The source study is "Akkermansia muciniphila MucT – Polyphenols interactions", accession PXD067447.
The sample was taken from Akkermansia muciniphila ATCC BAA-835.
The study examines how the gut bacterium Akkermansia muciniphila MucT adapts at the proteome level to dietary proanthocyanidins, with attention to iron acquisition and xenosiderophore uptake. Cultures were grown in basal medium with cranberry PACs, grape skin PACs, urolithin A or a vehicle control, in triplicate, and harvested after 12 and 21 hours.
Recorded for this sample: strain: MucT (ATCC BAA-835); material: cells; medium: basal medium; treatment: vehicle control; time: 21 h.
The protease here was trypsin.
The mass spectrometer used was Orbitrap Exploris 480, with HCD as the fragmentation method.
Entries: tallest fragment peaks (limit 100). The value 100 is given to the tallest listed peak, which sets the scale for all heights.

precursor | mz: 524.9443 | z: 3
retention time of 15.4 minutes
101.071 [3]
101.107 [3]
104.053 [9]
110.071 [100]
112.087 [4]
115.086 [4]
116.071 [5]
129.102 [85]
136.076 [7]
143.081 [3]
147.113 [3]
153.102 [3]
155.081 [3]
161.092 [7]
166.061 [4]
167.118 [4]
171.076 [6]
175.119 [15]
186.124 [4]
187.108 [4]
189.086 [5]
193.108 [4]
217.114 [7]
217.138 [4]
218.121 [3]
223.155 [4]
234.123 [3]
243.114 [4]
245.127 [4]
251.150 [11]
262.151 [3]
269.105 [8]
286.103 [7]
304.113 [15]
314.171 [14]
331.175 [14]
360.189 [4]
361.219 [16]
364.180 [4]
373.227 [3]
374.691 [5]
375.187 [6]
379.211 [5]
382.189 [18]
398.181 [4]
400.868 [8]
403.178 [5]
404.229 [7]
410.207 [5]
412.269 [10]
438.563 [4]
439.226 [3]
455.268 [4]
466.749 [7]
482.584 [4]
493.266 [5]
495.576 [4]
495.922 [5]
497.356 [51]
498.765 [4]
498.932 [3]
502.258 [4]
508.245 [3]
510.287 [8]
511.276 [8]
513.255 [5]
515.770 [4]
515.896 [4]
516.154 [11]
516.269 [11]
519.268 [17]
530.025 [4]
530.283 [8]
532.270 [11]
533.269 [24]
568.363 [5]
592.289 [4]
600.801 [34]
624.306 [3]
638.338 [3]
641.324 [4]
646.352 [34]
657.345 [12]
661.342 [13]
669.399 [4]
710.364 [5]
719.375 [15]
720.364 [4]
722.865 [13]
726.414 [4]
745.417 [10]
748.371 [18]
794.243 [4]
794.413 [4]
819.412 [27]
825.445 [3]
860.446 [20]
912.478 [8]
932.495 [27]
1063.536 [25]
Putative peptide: KMLHMLASHYVSR 0.99
Modifications: none
Chemical formula: C69H113N21O17S2
Theoretical neutral mass: 1571.8065 Da
Precursor error: +2.9 ppm
Bond coverage: 11 of 12
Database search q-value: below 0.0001
Neutral mass: 1571.811 Da
Order not fixed by the main ion series: H9-Y10
Fragment matches: {"101.107": "a1", "104.053": "imm M", "110.071": "imm H", "112.087": "imm R-NH3", "136.076": "imm Y", "175.119": "y1", "187.108": "internal-VS", "223.155": "internal-LH-CO", "243.114": "b2-NH3", "245.127": "y2-NH3", "251.150": "internal-LH", "262.151": "y2", "269.105": "internal-HM", "331.175": "y5^2+", "361.219": "y3", "373.227": "b3", "374.691": "y6^2+", "382.189": "internal-MLH", "400.868": "y10^3+", "410.207": "y7^2+", "438.563": "y11^3+", "466.749": "y8^2+", "493.266": "b4-NH3", "510.287": "b4", "516.269": "b9-H2O^2+", "519.268": "prec-NH3^3+", "532.270": "y9^2+", "592.289": "y10-NH3^2+", "600.801": "y10^2+", "624.306": "b5-NH3", "641.324": "b5", "657.345": "y11^2+", "661.342": "y5", "722.865": "y12^2+", "748.371": "y6", "819.412": "y7", "825.445": "b7", "912.478": "b8", "932.495": "y8", "1063.536": "y9"}